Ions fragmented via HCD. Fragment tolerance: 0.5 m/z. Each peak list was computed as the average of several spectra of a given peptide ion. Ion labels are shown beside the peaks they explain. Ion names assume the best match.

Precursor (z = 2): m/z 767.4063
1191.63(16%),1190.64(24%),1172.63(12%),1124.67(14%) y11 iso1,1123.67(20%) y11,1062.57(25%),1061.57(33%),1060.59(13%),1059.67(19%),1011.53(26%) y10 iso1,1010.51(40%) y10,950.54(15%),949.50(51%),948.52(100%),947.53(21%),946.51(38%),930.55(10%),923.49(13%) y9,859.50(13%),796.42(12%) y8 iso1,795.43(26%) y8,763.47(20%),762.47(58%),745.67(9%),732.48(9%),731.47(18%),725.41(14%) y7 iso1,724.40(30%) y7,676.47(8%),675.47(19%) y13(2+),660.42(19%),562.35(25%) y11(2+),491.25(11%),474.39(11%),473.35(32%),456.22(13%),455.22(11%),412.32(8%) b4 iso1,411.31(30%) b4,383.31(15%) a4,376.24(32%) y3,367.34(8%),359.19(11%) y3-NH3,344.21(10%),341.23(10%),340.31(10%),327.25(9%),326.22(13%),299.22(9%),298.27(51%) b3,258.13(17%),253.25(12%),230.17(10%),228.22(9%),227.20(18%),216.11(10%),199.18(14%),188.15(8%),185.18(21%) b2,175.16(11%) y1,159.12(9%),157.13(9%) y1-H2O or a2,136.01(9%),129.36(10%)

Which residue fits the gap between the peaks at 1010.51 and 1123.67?
The match is leucine or isoleucine (L/I): gap 113.16, residue mass 113.08.

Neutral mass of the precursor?
A neutral mass of 1532.798 Da follows from (m/z − 1.00728) × 2.

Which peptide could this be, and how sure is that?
{"LAILLSQAGGSM[+15.9949]SNR": "very high"}